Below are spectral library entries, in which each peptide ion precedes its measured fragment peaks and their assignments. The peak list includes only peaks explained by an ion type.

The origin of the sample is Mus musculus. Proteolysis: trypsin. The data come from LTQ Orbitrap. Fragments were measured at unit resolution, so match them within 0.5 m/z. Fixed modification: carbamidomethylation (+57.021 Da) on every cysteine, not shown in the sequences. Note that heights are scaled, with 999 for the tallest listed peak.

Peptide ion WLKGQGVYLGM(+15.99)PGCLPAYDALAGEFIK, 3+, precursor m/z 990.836
593.35 76 y5 | 648.00 155 y12++ | 664.28 68 y6 | 838.90 85 b15++ | 848.65 86 y8 | 861.65 639 y16++
932.62 119 b8 | 933.48 66 b8 isotope | 934.91 68 y17++ | 963.95 262 y18++ | 1020.29 87 y19++ | 1045.70 79 b9
1101.89 263 y20++ | 1126.28 94 y10 | 1249.55 324 b11 | 1250.63 187 b11 isotope | 1272.45 87 y24++ | 1294.57 999 y12
1295.70 628 y12 isotope | 1336.41 47 y25++ | 1407.62 93 y13 | 1676.75 112 b15 | 1677.75 58 b15 isotope | 1721.67 130 y16
1722.79 114 y16 isotope
Chance of being right: 99%